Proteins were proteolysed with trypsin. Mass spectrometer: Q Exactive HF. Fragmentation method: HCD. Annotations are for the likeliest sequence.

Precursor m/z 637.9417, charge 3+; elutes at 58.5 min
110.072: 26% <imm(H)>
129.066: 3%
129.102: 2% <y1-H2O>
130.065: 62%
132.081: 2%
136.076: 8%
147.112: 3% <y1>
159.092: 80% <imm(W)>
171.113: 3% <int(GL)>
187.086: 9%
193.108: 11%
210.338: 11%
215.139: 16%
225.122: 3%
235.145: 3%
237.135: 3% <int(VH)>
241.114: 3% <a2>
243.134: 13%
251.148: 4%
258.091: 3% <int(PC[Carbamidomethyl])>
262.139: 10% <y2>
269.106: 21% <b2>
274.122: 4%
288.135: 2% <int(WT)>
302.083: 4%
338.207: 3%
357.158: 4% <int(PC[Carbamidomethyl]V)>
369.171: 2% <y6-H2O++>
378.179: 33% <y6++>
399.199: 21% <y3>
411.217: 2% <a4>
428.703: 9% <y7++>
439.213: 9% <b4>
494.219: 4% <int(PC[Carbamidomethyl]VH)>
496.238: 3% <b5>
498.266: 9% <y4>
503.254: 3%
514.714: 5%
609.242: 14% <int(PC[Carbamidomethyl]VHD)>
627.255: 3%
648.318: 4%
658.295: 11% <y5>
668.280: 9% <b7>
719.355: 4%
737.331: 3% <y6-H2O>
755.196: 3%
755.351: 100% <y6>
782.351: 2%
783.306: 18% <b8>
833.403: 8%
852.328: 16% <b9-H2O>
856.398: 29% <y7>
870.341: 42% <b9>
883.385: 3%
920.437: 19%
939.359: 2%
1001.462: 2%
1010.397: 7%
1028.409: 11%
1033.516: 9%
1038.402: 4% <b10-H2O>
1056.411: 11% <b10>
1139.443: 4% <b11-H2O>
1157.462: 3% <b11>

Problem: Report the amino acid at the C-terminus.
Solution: Lysine (K)

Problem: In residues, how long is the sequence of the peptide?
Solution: The peptide is 17 residues long.

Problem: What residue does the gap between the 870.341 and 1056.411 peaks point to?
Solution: The match is tryptophan (W): gap 186.070, residue mass 186.079.

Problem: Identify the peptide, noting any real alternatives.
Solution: HMGLGGDDSWTPC[Carbamidomethyl]VHDK
Certainty: 99%

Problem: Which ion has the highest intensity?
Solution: The peak at m/z 755.351 is y6: the last 6 residues (PCVHDK), charge 1+.

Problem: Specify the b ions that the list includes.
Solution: b2, b4, b5, b7, b8, b9, b10 and b11.

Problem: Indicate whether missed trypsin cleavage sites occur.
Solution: None were missed.

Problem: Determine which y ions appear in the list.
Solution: y1, y2, y3, y4, y5, y6 and y7.